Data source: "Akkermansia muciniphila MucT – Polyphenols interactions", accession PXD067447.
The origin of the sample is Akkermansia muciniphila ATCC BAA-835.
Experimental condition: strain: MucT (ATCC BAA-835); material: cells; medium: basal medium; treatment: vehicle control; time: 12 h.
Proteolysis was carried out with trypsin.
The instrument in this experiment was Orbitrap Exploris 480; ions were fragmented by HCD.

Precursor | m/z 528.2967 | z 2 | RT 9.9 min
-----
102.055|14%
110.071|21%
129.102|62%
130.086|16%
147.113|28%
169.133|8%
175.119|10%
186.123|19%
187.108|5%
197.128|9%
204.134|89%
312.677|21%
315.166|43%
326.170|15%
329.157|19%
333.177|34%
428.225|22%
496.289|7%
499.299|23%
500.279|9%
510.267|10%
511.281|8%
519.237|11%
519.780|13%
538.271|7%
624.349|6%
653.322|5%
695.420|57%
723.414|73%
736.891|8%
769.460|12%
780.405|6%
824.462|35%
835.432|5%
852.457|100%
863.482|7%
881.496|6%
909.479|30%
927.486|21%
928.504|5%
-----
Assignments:
m/z 147.113: y1 +K
m/z 204.134: y2 +G
m/z 333.177: y3 +E
m/z 329.157: b3 +RGD
m/z 428.225: b4 +V
m/z 624.349: b6 +VP
m/z 312.677: b6^2
m/z 723.414: b7 +V
m/z 852.457: b8 +E
m/z 909.479: b9 +G
m/z 129.102: y1-18
m/z 130.086: y1-17
m/z 186.123: y2-18
m/z 187.108: y2-17
m/z 315.166: y3-18
m/z 510.267: b5-17
m/z 835.432: b8-17
m/z 695.420: a7
m/z 824.462: a8
m/z 519.780: parent-17^2
m/z 169.133: internal VP-28
m/z 197.128: internal VP
m/z 326.170: internal PVE
m/z 102.055: immonium E
Match: RGDVVPVEGK - 99%
Modified residues: none; Elemental formula: C45H78N14O15; Share of listed intensity explained: 82%; Backbone bonds with an ion: 6 of 9; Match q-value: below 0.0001; Source protein: Type I restriction enzyme endonuclease subunit (Amuc_1913, B2UNL0); Precursor neutral mass: 1054.579 Da; Stretches of unproven order: R1-D3, V5-P6